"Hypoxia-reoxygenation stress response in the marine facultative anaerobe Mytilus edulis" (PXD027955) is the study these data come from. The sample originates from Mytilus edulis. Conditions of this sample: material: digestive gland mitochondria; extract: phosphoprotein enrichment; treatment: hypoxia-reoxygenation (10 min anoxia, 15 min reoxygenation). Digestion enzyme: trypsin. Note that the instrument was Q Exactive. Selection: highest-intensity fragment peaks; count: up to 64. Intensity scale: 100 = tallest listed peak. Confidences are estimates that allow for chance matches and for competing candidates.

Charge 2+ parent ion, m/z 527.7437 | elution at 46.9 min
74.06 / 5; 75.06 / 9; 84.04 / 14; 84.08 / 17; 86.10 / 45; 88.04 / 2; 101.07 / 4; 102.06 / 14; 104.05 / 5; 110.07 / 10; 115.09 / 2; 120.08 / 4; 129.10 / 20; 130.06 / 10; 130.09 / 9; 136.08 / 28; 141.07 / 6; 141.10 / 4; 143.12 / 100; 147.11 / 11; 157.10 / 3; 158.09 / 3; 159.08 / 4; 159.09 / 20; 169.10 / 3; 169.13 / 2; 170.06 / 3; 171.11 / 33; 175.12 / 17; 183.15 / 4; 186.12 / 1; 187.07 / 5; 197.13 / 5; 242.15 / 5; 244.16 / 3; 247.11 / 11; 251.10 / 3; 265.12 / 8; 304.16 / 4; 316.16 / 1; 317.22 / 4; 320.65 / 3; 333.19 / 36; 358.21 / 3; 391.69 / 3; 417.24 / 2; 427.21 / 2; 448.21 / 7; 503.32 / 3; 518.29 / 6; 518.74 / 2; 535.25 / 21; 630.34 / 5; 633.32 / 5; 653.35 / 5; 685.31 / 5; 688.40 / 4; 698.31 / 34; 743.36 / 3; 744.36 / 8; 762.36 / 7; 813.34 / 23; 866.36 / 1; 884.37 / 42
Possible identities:
1. GIADYSDGTR | firm
Chemical formula: C43H67N13O18; Matched intensity: 62%; Cleavages seen: 7 of 9; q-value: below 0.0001; Observed mass: 1053.473 Da
Fragment ions: 74.06 -> T immonium | 86.10 -> L/I immonium | 88.04 -> D immonium | 136.08 -> Y immonium | 141.07 -> internal GT-H2O | 143.12 -> a2 | 158.09 -> y1-NH3 | 159.08 -> internal GT | 171.11 -> b2 | 175.12 -> y1 | 187.07 -> internal AD | 242.15 -> b3 | 251.10 -> internal YS | 316.16 -> y3-NH3 | 333.19 -> y3 | 448.21 -> y4 | 518.74 -> p-H2O²⁺ | 535.25 -> y5 | 698.31 -> y6 | 813.34 -> y7 | 866.36 -> y8-H2O | 884.37 -> y8